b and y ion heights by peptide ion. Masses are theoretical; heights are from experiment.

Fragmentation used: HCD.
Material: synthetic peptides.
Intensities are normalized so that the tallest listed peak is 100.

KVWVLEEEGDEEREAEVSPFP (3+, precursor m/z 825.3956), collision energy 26
116.07 100 y1
263.14 44 y2
360.19 26 y3
414.25 8 b3
447.22 13 y4
513.32 7 b4
900.43 13 b15²⁺
964.95 39 b16²⁺
1014.48 48 b17²⁺
1058.00 60 b18²⁺
1106.52 25 b19²⁺
1180.06 60 b20²⁺

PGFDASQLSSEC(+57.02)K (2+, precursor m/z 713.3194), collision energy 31
147.11 70 y1
155.08 94 b2
302.15 22 b3
307.14 86 y2
417.18 100 b4
488.21 24 b5
523.22 29 y4
610.25 74 y5
703.30 16 b7
723.33 62 y6
816.39 15 b8
851.39 19 y7
938.42 81 y8
1009.46 84 y9
1124.49 65 y10
1328.58 59 y12

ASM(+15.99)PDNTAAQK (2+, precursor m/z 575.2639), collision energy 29
147.11 4 y1
159.08 1 b2
275.17 2 y2
306.11 6 b3
346.21 4 y3
417.25 2 y4
422.71 8 y8²⁺
496.23 17 y9²⁺
518.29 2 y5
539.75 2 y10²⁺
632.34 4 y6
747.36 3 y7
844.42 100 y8
991.45 3 y9

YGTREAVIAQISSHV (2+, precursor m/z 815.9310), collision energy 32
255.15 100 y2
342.18 39 y3
429.21 38 y4
445.74 7 b8²⁺
542.29 20 y5
545.29 16 b10²⁺
601.83 8 b11²⁺
734.40 11 y14²⁺
741.39 12 y7
757.39 10 b14²⁺
777.39 26 b7
854.47 10 y8
890.47 36 b8
961.51 28 b9
1089.57 52 b10
1202.65 24 b11
1289.68 28 b12
1376.72 45 b13

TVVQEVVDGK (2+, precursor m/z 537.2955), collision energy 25
147.11 1 y1
201.12 100 b2
204.13 12 y2
259.15 1 y5²⁺
300.19 16 b3
319.16 12 y3
387.70 5 y7²⁺
418.23 10 y4
428.25 3 b4
437.24 52 y8²⁺
486.77 2 y9²⁺
517.30 10 y5
557.29 3 b5
646.34 23 y6
656.36 2 b6
755.43 1 b7
774.40 30 y7
870.46 1 b8
873.47 74 y8
927.48 1 b9
972.54 1 y9

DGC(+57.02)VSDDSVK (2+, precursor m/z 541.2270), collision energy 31
147.11 7 y1
173.06 8 b2
246.18 5 y2
325.65 1 y6²⁺
333.09 40 b3
333.21 9 y3
432.15 1 b4
448.24 11 y4
455.20 7 y8²⁺
519.19 1 b5
563.27 11 y5
650.30 100 y6
749.37 64 y7
909.40 6 y8
966.42 1 y9

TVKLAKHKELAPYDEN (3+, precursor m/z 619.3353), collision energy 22
133.06 65 y1
201.12 7 b2
262.10 16 y2
377.13 7 y3
389.75 1 b7²⁺
442.30 2 b4
453.80 2 b8²⁺
513.34 2 b5
518.32 2 b9²⁺
540.19 1 y4
574.86 11 b10²⁺
608.29 5 y10²⁺
610.38 58 b11²⁺
637.25 19 y5
641.43 2 b6
658.91 3 b12²⁺
707.85 2 y12²⁺
708.28 3 y6
740.44 25 b13²⁺
764.39 4 y13²⁺
797.95 55 b14²⁺
828.44 16 y14²⁺
862.47 100 b15²⁺
1219.75 1 b11

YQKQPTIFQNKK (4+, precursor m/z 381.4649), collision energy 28
147.11 39 y1
210.62 3 b3²⁺
259.16 2 y4²⁺
274.64 16 b4²⁺
275.21 13 y2
292.13 32 b2
323.17 3 b5²⁺
325.86 33 y8³⁺
332.69 45 y5²⁺
373.70 5 b6²⁺
389.25 58 y3
411.24 15 y10³⁺
420.22 13 b3
439.76 20 y7²⁺
459.58 2 b11³⁺
488.28 63 y8²⁺
517.31 39 y4
548.28 30 b4
552.31 3 y9²⁺
664.38 100 y5
680.39 3 y11²⁺
777.46 23 y6
878.51 16 y7
975.56 2 y8